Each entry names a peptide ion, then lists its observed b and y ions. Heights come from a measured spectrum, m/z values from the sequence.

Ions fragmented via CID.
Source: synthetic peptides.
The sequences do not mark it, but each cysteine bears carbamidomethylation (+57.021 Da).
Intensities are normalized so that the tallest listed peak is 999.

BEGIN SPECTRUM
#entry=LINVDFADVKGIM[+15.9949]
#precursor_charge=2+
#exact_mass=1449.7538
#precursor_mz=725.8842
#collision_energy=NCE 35
m/z | Relative intensity | Annotation
227.175 | 50 | b2
279.137 | 20 | y2
336.159 | 70 | y3
341.218 | 250 | b3
440.287 | 170 | b4
464.254 | 350 | y4
555.314 | 210 | b5
563.322 | 220 | y5
586.819 | 30 | b11++
612.800 | 130 | y11++
643.361 | 50 | b12++
669.342 | 50 | y12++
678.349 | 400 | y6
702.382 | 190 | b6
749.386 | 539 | y7
773.419 | 170 | b7
888.446 | 130 | b8
896.455 | 500 | y8
987.515 | 270 | b9
1011.482 | 999 | y9
1110.550 | 190 | y10
1115.609 | 70 | b10
1172.631 | 60 | b11
1224.593 | 290 | y11
1285.715 | 559 | b12
END SPECTRUM

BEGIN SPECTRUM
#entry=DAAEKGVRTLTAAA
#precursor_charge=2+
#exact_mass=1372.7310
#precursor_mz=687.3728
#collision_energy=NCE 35
m/z | Relative intensity | Annotation
258.108 | 120 | b3
333.177 | 30 | y4
387.151 | 160 | b4
414.222 | 60 | b8++
446.261 | 20 | y5
464.746 | 30 | b9++
494.301 | 150 | y10++
515.246 | 90 | b5
521.288 | 100 | b10++
547.309 | 50 | y6
558.822 | 60 | y11++
571.812 | 170 | b11++
572.267 | 140 | b6
594.341 | 300 | y12++
607.330 | 320 | b12++
629.859 | 609 | y13++
642.849 | 999 | b13++
671.336 | 110 | b7
703.410 | 200 | y7
802.478 | 110 | y8
827.437 | 190 | b8
859.500 | 769 | y9
928.485 | 70 | b9
987.595 | 240 | y10
1041.569 | 190 | b10
1116.637 | 60 | y11
1142.616 | 30 | b11
1187.674 | 20 | y12
1213.654 | 20 | b12
END SPECTRUM

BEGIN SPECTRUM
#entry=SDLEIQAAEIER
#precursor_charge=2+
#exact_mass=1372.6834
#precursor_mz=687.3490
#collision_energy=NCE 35
m/z | Relative intensity | Annotation
304.162 | 140 | y2
316.150 | 90 | b3
417.246 | 320 | y3
445.193 | 310 | b4
465.256 | 20 | y8++
529.777 | 10 | y9++
546.288 | 480 | y4
558.277 | 460 | b5
586.320 | 250 | y10++
617.325 | 529 | y5
643.833 | 20 | y11++
757.373 | 320 | b7
816.421 | 999 | y7
828.410 | 330 | b8
929.505 | 509 | y8
957.452 | 200 | b9
1058.548 | 170 | y9
1070.536 | 170 | b10
1171.632 | 20 | y10
1199.579 | 110 | b11
END SPECTRUM

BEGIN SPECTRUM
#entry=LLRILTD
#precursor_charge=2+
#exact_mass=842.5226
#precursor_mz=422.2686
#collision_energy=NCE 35
m/z | Relative intensity | Annotation
134.045 | 140 | y1
227.175 | 140 | b2
235.092 | 689 | y2
305.226 | 20 | b5++
309.184 | 10 | y5++
348.177 | 60 | y3
355.750 | 509 | b6++
365.727 | 30 | y6++
383.277 | 140 | b3
461.261 | 60 | y4
496.361 | 110 | b4
609.445 | 999 | b5
617.362 | 450 | y5
710.492 | 460 | b6
730.446 | 60 | y6
END SPECTRUM

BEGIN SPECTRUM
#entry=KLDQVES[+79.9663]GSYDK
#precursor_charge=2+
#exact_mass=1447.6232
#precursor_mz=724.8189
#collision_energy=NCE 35
m/z | Relative intensity | Annotation
242.186 | 260 | b2
262.140 | 220 | y2
357.213 | 899 | b3
368.631 | 50 | y6++
425.203 | 270 | y3
433.152 | 20 | y7++
440.694 | 70 | b7++
469.205 | 739 | b8++
485.272 | 170 | b4
512.235 | 240 | y4
546.716 | 60 | y9++
569.257 | 999 | y5
584.340 | 579 | b5
594.253 | 110 | b10++
604.229 | 50 | y10++
651.766 | 190 | b11++
660.771 | 480 | y11++
713.383 | 500 | b6
736.255 | 250 | y6
865.298 | 100 | y7
880.381 | 70 | b7
937.403 | 40 | b8
964.366 | 470 | y8
1024.435 | 110 | b9
1092.425 | 100 | y9
1187.498 | 200 | b10
1207.451 | 460 | y10
1302.525 | 609 | b11
1320.536 | 450 | y11
END SPECTRUM

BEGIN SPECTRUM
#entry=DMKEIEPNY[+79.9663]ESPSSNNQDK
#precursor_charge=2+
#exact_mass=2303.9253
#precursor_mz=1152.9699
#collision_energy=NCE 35
m/z | Relative intensity | Annotation
375.170 | 10 | b3
504.212 | 70 | b4
553.241 | 10 | y10++
600.736 | 20 | b9++
617.296 | 180 | b5
618.284 | 20 | y5
705.316 | 20 | y6
731.778 | 20 | y12++
746.339 | 320 | b6
757.299 | 50 | b12++
780.304 | 30 | y13++
792.348 | 60 | y7
844.825 | 20 | y14++
889.401 | 340 | y8
957.435 | 10 | b8
958.374 | 40 | b16++
976.433 | 250 | y9
1022.404 | 20 | b17++
1029.936 | 240 | y17++
1079.917 | 210 | b18++
1095.456 | 909 | y18++
1105.476 | 60 | y10
1200.464 | 40 | b9
1329.507 | 160 | b10
1348.505 | 60 | y11
1416.539 | 160 | b11
1462.548 | 80 | y12
1513.592 | 20 | b12
1559.601 | 999 | y13
1688.644 | 90 | y14
1801.699 | 100 | b15
END SPECTRUM

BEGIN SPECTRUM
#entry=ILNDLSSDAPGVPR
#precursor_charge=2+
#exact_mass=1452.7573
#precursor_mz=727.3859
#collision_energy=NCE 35
m/z | Relative intensity | Annotation
227.175 | 20 | b2
272.172 | 500 | y2
341.218 | 40 | b3
371.240 | 20 | y3
428.262 | 60 | y4
456.245 | 150 | b4
499.767 | 20 | y10++
525.314 | 999 | y5
557.280 | 20 | y11++
569.329 | 180 | b5
596.352 | 290 | y6
614.302 | 100 | y12++
656.361 | 100 | b6
670.844 | 80 | y13++
711.378 | 160 | y7
743.393 | 10 | b7
798.410 | 280 | y8
858.420 | 160 | b8
885.442 | 549 | y9
929.457 | 440 | b9
998.527 | 90 | y10
1026.510 | 30 | b10
1083.532 | 20 | b11
1113.553 | 50 | y11
1182.600 | 709 | b12
1227.596 | 110 | y12
1279.653 | 20 | b13
END SPECTRUM